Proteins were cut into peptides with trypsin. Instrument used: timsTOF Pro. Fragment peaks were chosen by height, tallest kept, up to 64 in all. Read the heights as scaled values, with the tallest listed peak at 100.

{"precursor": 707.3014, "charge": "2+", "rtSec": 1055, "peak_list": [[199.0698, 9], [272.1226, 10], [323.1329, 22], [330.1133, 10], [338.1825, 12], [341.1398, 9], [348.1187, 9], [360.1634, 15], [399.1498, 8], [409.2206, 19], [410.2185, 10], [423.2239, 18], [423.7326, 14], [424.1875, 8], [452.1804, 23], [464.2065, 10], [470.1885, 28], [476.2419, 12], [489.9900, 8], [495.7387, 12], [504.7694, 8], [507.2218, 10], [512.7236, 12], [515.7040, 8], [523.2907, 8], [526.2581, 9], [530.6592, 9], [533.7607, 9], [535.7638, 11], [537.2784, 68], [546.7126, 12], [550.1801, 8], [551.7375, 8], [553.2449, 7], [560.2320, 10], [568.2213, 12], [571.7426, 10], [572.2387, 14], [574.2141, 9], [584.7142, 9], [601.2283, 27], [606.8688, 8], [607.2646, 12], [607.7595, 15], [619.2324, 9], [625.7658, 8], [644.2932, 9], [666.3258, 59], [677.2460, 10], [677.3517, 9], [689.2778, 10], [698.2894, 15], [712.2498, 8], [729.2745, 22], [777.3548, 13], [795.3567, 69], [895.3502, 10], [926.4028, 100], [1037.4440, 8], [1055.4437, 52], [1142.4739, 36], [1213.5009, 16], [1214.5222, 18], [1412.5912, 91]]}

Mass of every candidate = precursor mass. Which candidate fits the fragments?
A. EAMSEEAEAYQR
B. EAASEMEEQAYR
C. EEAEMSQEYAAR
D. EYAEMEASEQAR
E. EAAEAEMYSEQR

B

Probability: 99%
Peak assignments:
y2: 338.1825
y3: 409.2206
y4: 537.2784
y5: 666.3258
y6: 795.3567
y7: 926.4028
y8: 1055.4437
y9: 1142.4739
y9^2: 571.7426
y10: 1213.5009
y10^2: 607.2646
b3: 272.1226
b6: 619.2324
y6-H2O: 777.3548
y8-H2O: 1037.4440
b4-H2O: 341.1398
b5-H2O: 470.1885
b6-H2O: 601.2283
p-H2O^2: 698.2894
y9^2 isotope: 572.2387